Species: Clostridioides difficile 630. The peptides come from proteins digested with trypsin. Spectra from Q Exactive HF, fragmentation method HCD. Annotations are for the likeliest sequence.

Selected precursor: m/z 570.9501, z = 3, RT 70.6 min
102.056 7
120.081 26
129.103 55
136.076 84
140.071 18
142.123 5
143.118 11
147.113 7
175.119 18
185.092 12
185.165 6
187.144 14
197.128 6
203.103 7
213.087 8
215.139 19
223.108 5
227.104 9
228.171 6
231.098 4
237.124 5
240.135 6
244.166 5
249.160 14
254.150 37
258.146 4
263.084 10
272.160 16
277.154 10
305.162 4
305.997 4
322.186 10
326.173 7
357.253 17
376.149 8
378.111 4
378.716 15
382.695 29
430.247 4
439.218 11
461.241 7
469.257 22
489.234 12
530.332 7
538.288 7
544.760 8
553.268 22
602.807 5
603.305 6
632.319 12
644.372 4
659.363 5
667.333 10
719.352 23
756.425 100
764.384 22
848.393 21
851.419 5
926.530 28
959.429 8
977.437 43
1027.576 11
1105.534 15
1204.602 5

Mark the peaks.
ion	m/z
y_1	175.12
y_2	322.19
y_3	469.26
y_4	632.32
y_5	719.35
y_6	848.39
y_7	977.44
y_8	1105.53
y_8(2+)	553.27
y_9	1204.60
y_9(2+)	602.81
b_2	231.10
y_2-17	305.16
y_7-18	959.43
y_8-17(2+)	544.76
b_2-18	213.09
b_3-18	376.15
b_4-18	489.23
a_1	102.06
a_2	203.10
imm. F	120.08
imm. Y	136.08
y_9(2+)+i	603.31

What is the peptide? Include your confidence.
ETYLVKEESYFFR
Est. probability: 99%
Probably mixed in: ITGIPEELIR (2+), giving b_2 215.14, b_3 272.16, y_4 530.33, y_6 756.43, y_8 926.53, y_9 1027.58